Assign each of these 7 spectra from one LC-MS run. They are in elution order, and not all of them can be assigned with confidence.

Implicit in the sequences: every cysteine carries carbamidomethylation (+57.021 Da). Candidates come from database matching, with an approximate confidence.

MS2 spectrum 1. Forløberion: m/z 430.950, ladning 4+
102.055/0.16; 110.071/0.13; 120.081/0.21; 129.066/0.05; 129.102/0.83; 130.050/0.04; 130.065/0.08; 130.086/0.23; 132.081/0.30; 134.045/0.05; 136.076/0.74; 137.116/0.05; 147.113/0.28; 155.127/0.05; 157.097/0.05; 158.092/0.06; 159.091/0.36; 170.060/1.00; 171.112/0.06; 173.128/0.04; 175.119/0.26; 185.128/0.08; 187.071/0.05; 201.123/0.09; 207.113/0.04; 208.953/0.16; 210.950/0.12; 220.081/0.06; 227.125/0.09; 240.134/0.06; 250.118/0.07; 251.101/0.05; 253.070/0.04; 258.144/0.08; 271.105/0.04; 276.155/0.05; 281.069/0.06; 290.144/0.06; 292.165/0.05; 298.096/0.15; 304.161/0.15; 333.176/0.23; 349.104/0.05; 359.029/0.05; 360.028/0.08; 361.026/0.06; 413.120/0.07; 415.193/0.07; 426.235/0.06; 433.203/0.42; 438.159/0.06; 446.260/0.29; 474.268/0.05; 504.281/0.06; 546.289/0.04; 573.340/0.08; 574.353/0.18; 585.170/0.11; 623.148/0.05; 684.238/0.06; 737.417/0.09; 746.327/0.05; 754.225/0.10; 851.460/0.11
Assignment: WCHDN(+0.98)GVNYKIGEK [99%]
Explained peaks: 147.113 (y1), 276.155 (y2), 333.176 (y3), 446.260 (y4), 574.353 (y5), 737.417 (y6), 851.460 (y7), 426.235 (y7++), 504.281 (y9++), 129.102 (y1-H2O), 130.086 (y1-NH3), 258.144 (y2-H2O), 349.104 (b5-NH3++), 754.225 (b6-NH3), 413.120 (internal-CHD), 102.055 (Imm-E), 110.071 (Imm-H), 136.076 (Imm-Y), 159.091 (Imm-W)

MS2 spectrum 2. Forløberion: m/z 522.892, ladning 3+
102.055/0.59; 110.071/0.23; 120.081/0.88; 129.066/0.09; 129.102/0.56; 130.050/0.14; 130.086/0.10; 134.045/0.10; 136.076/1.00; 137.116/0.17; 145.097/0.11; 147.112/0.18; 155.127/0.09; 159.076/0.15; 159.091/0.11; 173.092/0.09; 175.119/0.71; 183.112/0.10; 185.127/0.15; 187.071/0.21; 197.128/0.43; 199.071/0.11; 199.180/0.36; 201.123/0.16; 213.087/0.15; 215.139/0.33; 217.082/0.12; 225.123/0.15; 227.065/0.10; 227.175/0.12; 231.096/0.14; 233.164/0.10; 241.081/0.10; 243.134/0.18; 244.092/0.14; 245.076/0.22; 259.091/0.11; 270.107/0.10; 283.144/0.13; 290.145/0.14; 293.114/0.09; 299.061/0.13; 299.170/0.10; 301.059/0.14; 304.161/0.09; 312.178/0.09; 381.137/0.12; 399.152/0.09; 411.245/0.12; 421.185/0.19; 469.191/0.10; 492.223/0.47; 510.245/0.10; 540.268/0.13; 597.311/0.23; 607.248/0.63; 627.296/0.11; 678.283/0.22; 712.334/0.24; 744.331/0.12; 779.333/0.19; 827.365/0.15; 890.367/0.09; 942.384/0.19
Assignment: ELEDATETADAMN(+0.98)R [99%]
Explained peaks: 175.119 (y1), 290.145 (y2), 421.185 (y3), 492.223 (y4), 607.248 (y5), 678.283 (y6), 779.333 (y7), 243.134 (b2), 890.367 (y8-H2O), 225.123 (b2-H2O), 469.191 (b4-H2O), 102.055 (a1), 215.139 (a2)

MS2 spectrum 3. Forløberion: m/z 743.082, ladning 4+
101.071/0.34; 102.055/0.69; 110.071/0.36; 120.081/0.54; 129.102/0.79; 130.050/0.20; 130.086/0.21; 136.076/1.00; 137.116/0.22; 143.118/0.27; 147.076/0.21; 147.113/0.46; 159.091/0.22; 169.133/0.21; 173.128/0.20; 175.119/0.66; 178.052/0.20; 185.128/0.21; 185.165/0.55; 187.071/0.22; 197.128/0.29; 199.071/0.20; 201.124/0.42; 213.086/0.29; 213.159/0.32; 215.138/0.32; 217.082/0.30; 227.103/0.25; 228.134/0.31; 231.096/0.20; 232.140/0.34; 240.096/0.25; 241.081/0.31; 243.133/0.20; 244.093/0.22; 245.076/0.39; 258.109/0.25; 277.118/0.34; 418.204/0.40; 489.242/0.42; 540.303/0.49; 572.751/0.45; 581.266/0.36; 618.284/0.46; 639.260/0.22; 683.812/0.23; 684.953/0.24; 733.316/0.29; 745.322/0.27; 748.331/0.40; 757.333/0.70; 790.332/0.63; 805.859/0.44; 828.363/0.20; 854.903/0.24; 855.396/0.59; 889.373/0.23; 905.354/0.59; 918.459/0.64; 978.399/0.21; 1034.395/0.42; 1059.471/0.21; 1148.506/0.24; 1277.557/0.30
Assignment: FPDREEN(+0.98)AVHSTEPVVQENGDEAGEGR [90%]
Explained peaks: 175.119 (y1), 232.140 (y2), 418.204 (y4), 489.242 (y5), 618.284 (y6), 733.316 (y7), 790.332 (y8), 889.373 (b7), 1059.471 (b9), 757.333 (b13++), 805.859 (b14++), 855.396 (b15++), 683.812 (b12-H2O++), 748.331 (b13-H2O++), 240.096 (internal-EAG-H2O), 244.093 (internal-GEG), 258.109 (internal-EAG), 101.071 (Imm-Q), 102.055 (Imm-E), 110.071 (Imm-H), 120.081 (Imm-F)

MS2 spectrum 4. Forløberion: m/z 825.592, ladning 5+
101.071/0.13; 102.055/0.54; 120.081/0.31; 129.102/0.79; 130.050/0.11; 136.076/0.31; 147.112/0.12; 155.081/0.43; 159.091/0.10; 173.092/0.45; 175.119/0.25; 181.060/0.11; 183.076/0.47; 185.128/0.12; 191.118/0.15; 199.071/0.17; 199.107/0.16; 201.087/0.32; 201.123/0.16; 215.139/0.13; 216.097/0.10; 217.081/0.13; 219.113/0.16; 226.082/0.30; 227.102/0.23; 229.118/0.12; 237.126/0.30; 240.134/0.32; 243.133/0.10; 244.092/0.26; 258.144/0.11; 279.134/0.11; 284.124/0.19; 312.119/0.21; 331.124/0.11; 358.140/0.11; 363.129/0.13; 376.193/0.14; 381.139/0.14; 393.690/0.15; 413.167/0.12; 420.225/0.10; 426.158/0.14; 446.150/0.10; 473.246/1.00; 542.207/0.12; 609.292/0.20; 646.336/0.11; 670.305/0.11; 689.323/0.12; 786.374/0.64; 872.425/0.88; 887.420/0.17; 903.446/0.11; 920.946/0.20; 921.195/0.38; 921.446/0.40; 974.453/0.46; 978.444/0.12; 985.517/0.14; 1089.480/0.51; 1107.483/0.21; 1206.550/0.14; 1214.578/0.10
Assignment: EAENPEGEEKEAATLEVERPLPMEVEKN(+0.98)STPSEPGSGR [90%]
Explained peaks: 175.119 (y1), 376.193 (y4), 473.246 (y5), 237.126 (y5++), 689.323 (y7), 786.374 (y8), 393.690 (y8++), 887.420 (y9), 974.453 (y10), 1089.480 (y11), 609.292 (y12++), 201.087 (b2), 978.444 (b18++), 183.076 (b2-H2O), 312.119 (b3-H2O), 426.158 (b4-H2O), 102.055 (a1), 173.092 (a2), 155.081 (internal-PG), 199.071 (internal-SE-H2O), 199.107 (internal-TP), 201.123 (internal-EV-CO), 215.139 (internal-TL), 216.097 (internal-EN-CO), 217.081 (internal-SE), 226.082 (internal-EN-H2O), 227.102 (internal-PE), 229.118 (internal-EV), 240.134 (internal-EK-H2O), 243.133 (internal-LE), 244.092 (internal-EN), 258.144 (internal-EK), 284.124 (internal-PEG), 413.167 (internal-PEGE), 542.207 (internal-PEGEE), 670.305 (internal-PEGEEK)

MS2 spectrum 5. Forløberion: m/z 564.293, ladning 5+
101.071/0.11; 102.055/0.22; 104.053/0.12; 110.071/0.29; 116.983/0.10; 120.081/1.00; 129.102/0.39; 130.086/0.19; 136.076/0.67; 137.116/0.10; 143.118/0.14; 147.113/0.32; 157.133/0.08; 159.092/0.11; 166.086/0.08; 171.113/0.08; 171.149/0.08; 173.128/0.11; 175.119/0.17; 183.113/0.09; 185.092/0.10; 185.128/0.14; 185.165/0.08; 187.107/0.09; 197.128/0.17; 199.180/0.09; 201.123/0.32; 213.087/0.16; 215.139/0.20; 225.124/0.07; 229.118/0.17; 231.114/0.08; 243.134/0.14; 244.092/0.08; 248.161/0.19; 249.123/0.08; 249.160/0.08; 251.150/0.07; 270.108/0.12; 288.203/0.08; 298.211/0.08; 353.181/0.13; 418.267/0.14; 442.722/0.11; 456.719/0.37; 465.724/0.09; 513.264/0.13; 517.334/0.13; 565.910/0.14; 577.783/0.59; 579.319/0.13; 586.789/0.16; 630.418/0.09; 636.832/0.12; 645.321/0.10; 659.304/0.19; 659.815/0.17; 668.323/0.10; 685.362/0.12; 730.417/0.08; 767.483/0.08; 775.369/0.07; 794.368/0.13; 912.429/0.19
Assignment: ELQLHGN(+0.98)HLEYIPDGAFDHLVGLTK [90%] / ELQ(+0.98)LHGNHLEYIPDGAFDHLVGLTK [5%]
Explained peaks under the best match: 147.113 (y1), 248.161 (y2), 418.267 (y4), 517.334 (y5), 630.418 (y6), 767.483 (y7), 579.319 (y11++), 636.832 (y12++), 685.362 (y13++), 243.134 (b2), 465.724 (b8++), 586.789 (b10++), 668.323 (b11++), 129.102 (y1-H2O), 130.086 (y1-NH3), 201.123 (y4-NH3++), 225.124 (b2-H2O), 353.181 (b3-H2O), 775.369 (b7-H2O), 912.429 (b8-H2O), 456.719 (b8-H2O++), 513.264 (b9-H2O++), 577.783 (b10-H2O++), 102.055 (a1), 215.139 (a2), 143.118 (internal-GL-CO), 171.113 (internal-GL), 185.092 (internal-PD-CO), 213.087 (internal-PD), 244.092 (internal-DGA), 251.150 (internal-LH), 270.108 (internal-PDG), 101.071 (Imm-Q), 110.071 (Imm-H), 120.081 (Imm-F), 136.076 (Imm-Y)

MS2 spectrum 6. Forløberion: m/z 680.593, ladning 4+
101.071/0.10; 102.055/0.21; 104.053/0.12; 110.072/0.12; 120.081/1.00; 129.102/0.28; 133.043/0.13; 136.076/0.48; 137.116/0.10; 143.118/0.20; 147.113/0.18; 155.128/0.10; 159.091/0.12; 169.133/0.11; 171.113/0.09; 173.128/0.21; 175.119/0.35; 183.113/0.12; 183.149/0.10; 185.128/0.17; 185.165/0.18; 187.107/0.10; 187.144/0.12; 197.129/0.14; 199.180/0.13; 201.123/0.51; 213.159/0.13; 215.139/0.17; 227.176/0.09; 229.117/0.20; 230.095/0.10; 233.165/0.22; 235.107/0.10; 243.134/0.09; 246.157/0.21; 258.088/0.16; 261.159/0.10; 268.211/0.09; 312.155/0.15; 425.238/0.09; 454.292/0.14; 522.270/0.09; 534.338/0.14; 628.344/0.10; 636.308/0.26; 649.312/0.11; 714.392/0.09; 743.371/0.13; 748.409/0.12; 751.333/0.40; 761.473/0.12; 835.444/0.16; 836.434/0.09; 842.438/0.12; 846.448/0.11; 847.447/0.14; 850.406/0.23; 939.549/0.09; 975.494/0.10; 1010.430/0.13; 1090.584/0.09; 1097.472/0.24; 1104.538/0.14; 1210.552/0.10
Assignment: ISN(+0.98)GGLEEGKPVDLVLSCVDNFEAR [50%] / ISNGGLEEGKPVDLVLSCVDNFEAR with an M+1 precursor [40%]
Explained peaks under the best match: 175.119 (y1), 246.157 (y2), 522.270 (y4), 636.308 (y5), 751.333 (y6), 850.406 (y7), 1010.430 (y8), 1097.472 (y9), 1210.552 (y10), 201.123 (b2), 649.312 (b13++), 183.113 (b2-H2O), 846.448 (b17-H2O++), 173.128 (a2), 312.155 (internal-PVD), 425.238 (internal-PVDL), 102.055 (Imm-E), 120.081 (Imm-F), 133.043 (Imm-C(cam))

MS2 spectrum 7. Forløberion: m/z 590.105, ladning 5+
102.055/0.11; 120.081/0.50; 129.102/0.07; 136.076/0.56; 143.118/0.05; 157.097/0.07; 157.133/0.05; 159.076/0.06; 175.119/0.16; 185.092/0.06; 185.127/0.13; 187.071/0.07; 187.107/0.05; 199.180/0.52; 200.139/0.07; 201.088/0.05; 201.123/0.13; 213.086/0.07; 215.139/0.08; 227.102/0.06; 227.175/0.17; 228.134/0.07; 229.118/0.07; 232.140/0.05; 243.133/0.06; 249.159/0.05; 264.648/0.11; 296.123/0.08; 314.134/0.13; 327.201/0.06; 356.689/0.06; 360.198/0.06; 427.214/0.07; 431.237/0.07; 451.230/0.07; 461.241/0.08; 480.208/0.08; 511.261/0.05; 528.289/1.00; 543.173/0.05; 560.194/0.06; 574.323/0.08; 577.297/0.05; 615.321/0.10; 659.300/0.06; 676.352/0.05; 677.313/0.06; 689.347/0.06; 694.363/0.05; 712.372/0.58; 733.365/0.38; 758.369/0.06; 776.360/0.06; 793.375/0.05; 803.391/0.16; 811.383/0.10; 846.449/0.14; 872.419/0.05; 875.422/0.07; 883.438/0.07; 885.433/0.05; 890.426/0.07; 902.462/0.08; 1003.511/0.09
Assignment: LIPDTLYSVNLVALYSDGEGNPSPAQGR [90%]
Explained peaks: 175.119 (y1), 232.140 (y2), 360.198 (y3), 431.237 (y4), 528.289 (y5), 264.648 (y5++), 615.321 (y6), 712.372 (y7), 356.689 (y7++), 883.438 (y9), 227.175 (b2), 511.261 (y5-NH3), 694.363 (y7-H2O), 199.180 (a2), 157.097 (internal-PS-CO), 157.133 (internal-AL-CO), 159.076 (internal-GE-CO), 185.092 (internal-PS), 185.127 (internal-AL), 187.071 (internal-GE), 187.107 (internal-SV), 200.139 (internal-NL-CO), 213.086 (internal-PD), 215.139 (internal-TL), 228.134 (internal-NL), 296.123 (internal-PDT-H2O), 314.134 (internal-PDT), 327.201 (internal-VNL), 677.313 (internal-PDTLYS), 102.055 (Imm-E), 136.076 (Imm-Y)

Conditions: The sample analysed here came from Homo sapiens. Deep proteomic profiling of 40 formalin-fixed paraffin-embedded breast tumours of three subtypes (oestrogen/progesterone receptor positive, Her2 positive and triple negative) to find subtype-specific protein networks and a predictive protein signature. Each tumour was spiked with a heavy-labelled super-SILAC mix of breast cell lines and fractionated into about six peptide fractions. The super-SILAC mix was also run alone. Sample conditions: material: breast tumour tissue (FFPE) spiked with super-SILAC mix. Protease: trypsin. Peptide fragmentation: HCD.